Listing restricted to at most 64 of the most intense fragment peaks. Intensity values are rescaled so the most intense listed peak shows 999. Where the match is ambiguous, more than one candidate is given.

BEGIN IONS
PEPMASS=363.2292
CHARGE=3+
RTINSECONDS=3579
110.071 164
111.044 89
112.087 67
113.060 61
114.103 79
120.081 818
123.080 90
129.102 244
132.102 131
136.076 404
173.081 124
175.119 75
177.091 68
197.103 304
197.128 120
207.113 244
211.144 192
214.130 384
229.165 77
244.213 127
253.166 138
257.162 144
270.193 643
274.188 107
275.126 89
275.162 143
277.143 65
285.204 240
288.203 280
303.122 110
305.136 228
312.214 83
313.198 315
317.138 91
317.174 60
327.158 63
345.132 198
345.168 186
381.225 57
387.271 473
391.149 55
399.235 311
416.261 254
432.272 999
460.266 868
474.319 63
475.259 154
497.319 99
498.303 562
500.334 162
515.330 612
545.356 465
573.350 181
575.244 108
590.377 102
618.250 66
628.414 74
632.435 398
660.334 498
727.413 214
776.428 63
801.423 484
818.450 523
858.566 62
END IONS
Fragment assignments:
112.09  Imm-R-NH3
120.08  Imm-F
197.10  b_2-NH3
214.13  b_2
257.16  y_2-NH3
274.19  y_2
285.20  a_3
313.20  b_3
387.27  y_3
399.24  b_7-NH3²⁺
432.27  a_4
460.27  b_4
497.32  y_4-H2O
498.30  y_4-NH3
515.33  y_4
545.36  a_5
573.35  b_5
628.41  y_5
Proposed sequence: GRVFLQLRV, 0.95
Molecular formula: C50H86N16O11
Theoretical neutral mass: 1086.6662 Da
Precursor mass error: -0.4 ppm
Intensity explained: 47%
Bonds covered: 6 of 8
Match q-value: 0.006
Neutral mass: 1086.666 Da

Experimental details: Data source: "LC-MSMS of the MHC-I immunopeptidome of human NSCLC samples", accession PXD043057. The biological source of the sample is Homo sapiens. Conditions of this sample: material: lung tumor tissue; clinical group: non-small cell lung carcinoma; extract: MHC class I immunoprecipitation (W6/32), eluted peptides. A protease was not used on the sample before the peptides were measured. Spectrometer: orbitrap.